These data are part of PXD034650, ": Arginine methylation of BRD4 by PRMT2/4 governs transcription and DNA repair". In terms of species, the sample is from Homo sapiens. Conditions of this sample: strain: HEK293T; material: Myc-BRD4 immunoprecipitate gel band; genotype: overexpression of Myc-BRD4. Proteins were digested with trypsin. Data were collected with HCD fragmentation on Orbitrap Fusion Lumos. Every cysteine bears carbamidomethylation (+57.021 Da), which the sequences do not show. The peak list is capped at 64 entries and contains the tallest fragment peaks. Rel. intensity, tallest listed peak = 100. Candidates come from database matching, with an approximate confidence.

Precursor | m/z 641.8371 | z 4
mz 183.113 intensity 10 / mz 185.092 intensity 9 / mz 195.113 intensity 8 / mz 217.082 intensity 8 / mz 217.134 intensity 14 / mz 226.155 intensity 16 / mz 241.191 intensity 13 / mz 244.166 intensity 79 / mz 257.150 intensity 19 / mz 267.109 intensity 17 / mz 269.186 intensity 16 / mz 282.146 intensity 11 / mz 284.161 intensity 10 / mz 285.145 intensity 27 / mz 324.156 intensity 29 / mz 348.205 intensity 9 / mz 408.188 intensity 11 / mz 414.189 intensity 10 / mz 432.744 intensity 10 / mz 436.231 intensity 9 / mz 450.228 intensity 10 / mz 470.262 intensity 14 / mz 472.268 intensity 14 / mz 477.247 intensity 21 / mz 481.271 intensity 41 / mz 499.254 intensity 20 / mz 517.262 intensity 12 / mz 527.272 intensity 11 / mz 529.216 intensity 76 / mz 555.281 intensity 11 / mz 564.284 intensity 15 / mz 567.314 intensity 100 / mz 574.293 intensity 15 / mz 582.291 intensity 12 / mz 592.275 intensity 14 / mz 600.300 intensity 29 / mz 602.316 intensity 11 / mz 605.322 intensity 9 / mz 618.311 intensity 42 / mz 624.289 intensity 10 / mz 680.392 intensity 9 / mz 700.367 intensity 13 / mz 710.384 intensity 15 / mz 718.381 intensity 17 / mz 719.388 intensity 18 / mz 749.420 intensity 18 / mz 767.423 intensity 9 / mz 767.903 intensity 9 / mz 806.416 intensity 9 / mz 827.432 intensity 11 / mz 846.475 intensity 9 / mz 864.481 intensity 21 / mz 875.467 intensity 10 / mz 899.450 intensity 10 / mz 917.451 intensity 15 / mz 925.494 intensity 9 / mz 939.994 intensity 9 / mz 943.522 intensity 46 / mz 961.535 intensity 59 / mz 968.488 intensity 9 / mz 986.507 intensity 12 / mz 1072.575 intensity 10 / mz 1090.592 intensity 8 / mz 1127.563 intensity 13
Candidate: KADTTTPTTID(-18.01)PIHEPPSLPPEPK (tentative); alternatively KADTTTPT(-18.01)TIDPIHEPPSLPPEPK (doubtful); alternatively KADTTTPTT(-18.01)IDPIHEPPSLPPEPK (doubtful)
Protein match: Bromodomain-containing protein 4 (BRD4, O60885); Position in protein: 291-314; Species: Homo sapiens; Observed mass: 2563.319 Da
Marked peaks for the leading candidate: y_5+ = 567.314, y_2+ = 244.166, y_9+ = 961.535, y_9-H2O+ = 943.522, b_6+ = 618.311, y_9++ = 481.271, b_6-H2O+ = 600.300, internal EPP = 324.156, y_8+ = 864.481, internal PIHE = 477.247, b_5-H2O+ = 499.254, y_7-H2O+ = 749.420, y_13++ = 719.388, internal HE = 267.109, y_2-H2O+ = 226.155, y_13-H2O++ = 710.384, b_9+ = 917.451, b_11++ = 564.284, y_4+ = 470.262, y_9-H2O++ = 472.268, b_11+ = 1127.563, b_5+ = 517.262, b_11-H2O++ = 555.281, internal PPS = 282.146, y_5++ = 284.161, b_9-H2O++ = 450.228, y_10-H2O+ = 1072.575, b_2-NH3+ = 183.113, b_17++ = 899.450, y_8++ = 432.744, y_14++ = 767.903, y_8-H2O+ = 846.475, internal PS = 185.092, y_11-H2O++ = 605.322, y_7+ = 767.423, internal PIH = 348.205, y_6+ = 680.392, y_17++ = 925.494, y_10+ = 1090.592, internal PP = 195.113, internal DT = 217.082